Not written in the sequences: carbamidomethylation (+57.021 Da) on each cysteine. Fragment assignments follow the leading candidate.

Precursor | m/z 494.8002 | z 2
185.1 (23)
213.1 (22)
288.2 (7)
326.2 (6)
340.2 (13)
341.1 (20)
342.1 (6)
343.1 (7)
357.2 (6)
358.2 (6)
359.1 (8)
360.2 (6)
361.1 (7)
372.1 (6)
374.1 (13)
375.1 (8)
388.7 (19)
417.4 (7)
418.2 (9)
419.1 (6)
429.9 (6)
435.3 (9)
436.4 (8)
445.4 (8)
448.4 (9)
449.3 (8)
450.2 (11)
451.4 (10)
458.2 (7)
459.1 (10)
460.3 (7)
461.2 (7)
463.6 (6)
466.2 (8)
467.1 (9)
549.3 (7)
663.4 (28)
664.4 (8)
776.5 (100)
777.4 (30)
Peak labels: y6 at 776.5; y6 M+1 at 777.4; y5 at 663.4; a2 at 185.1; b2 at 213.1; y6++ at 388.7; y3-NH3 at 418.2; y3 at 435.3; y7++ at 445.4; y5 M+1 at 664.4; y2 at 288.2; y4 at 549.3; b3 at 326.2
Candidate sequences:
* VILNNFIR | 99%
Monoisotopic mass: 987.5866 Da | Precursor error: -0.7 ppm | Share of listed intensity explained: 56% | Bond coverage: 6 of 7 | Source protein: Clathrin heavy chain (TCDM_03193, V5BJW2) | Protein positions: 518-525 | Order taken from the database: I7-R8

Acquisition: Derived from Trypanosoma cruzi Dm28c. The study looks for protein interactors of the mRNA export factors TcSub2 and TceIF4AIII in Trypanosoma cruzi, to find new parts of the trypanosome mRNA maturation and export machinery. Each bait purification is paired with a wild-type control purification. Protease: trypsin. For these measurements the instrument was LTQ Orbitrap XL ETD. Fragment masses are of low resolution, good to about 0.5 m/z.